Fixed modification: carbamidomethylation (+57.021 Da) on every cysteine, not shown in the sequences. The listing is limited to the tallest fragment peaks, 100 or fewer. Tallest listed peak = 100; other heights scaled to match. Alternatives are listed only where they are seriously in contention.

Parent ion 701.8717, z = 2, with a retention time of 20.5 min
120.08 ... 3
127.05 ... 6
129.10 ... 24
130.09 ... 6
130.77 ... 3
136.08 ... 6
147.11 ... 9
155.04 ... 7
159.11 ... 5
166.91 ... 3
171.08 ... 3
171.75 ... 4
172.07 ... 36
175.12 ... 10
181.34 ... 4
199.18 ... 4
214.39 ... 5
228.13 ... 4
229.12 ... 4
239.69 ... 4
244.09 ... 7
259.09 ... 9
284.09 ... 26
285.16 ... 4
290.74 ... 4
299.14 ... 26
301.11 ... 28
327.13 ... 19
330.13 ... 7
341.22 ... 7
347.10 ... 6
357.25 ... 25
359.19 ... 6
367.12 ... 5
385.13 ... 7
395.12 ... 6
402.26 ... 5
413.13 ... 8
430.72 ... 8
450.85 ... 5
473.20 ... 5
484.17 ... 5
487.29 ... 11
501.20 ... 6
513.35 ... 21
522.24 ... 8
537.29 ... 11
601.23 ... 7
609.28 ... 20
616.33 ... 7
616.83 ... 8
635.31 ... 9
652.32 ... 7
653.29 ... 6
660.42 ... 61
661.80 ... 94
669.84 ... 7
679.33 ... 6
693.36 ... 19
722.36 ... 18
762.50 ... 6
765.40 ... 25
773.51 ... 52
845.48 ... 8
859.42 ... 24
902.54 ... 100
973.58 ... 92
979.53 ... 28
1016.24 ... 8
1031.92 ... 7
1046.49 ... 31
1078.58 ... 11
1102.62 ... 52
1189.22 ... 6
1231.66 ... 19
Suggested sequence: GNEEAQ[Deamidated]IFRPLK
Estimated probability: 99%
Close rivals: none
Formula: C62H99N17O20
Precursor mass error: +2.6 ppm
Intensity explained: 58%
Species: Homo sapiens
Measured neutral mass: 1401.729 Da
Residues the ladder does not order: G1-N2, P10-L11
Fragment annotation:
902.54 y7
973.58 y8
660.42 y5
773.51 y6
1102.62 y9
172.07 b2
1046.49 b9
301.11 b3
284.09 b3-NH3
357.25 y3
129.10 y1-H2O
513.35 y4
1231.66 y10
693.36 prec-NH3^2
487.29 y8^2
259.09 EE internal
147.11 y1
413.13 b4-NH3
616.83 y10^2+i
155.04 b2-NH3
244.09 NE internal
330.13 EEA internal
616.33 y10^2
501.20 b5
130.09 y1-NH3
484.17 b5-NH3
473.20 a5
120.08 F immonium

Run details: The sample was taken from Homo sapiens. Conditions of this sample: run type: fraction series; strain: HEK293; material: cells; fraction: 17. The proteins had been digested by trypsin. Precursor fragmentation: HCD.